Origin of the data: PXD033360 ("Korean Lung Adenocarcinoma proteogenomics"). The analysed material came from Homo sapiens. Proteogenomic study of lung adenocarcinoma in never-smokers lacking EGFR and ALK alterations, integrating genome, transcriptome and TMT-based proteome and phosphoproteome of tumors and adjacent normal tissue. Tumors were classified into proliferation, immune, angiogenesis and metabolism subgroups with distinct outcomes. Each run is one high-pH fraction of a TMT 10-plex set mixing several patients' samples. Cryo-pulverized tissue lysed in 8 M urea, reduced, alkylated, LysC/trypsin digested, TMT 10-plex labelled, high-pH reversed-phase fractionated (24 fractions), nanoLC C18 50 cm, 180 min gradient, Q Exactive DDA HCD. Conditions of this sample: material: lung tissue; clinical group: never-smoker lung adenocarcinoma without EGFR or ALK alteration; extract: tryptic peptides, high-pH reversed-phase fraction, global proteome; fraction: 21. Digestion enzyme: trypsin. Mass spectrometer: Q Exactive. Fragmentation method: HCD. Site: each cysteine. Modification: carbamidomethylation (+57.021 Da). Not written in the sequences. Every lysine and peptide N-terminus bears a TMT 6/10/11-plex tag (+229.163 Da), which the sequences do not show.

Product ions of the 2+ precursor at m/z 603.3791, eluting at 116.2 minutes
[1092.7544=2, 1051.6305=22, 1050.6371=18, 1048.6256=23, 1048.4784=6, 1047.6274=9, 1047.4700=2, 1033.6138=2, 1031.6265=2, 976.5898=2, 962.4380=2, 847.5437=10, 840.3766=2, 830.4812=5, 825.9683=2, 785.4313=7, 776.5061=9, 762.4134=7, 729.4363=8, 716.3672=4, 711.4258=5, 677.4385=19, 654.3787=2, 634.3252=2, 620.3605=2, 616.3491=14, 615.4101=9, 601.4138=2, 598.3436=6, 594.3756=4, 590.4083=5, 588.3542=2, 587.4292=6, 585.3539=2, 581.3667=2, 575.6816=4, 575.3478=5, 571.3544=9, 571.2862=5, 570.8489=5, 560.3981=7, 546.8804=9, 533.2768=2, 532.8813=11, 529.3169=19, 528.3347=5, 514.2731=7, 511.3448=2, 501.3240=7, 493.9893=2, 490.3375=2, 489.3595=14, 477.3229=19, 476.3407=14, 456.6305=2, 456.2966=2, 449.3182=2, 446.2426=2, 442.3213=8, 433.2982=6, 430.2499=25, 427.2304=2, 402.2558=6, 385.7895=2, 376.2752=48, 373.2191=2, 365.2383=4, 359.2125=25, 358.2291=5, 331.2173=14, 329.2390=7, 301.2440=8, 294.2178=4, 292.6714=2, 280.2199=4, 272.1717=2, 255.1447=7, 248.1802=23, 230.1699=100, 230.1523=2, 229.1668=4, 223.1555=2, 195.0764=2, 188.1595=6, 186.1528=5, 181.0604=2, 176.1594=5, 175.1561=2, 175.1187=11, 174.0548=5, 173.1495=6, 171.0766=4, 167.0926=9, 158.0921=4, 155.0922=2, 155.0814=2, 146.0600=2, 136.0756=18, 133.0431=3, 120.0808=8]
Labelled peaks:
- 376.28: y1
- 477.32: y2
- 590.41: y3
- 677.44: y4
- 776.51: y5
- 847.54: y6
- 359.21: b1
- 430.25: b2
- 529.32: b3
- 616.35: b4
- 729.44: b5
- 830.48: b6
- 598.34: b4-H2O
- 711.43: b5-H2O
- 331.22: a1
- 402.26: a2
- 501.32: a3
- 588.35: a4
- 594.38: precursor-H2O²⁺
- 230.17: cleaved tag
Ranked matches:
* EAVSLTK (99%)
Chemical formula: C48[13C]8H98N10[15N]2O16; Share of listed intensity explained: 44%; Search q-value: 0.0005; Source protein: Bridge-like lipid transfer protein family member 3A (BLTP3A, Q6BDS2); Organism: Homo sapiens; Measured neutral mass: 1204.744 Da; Stretches of unproven order: none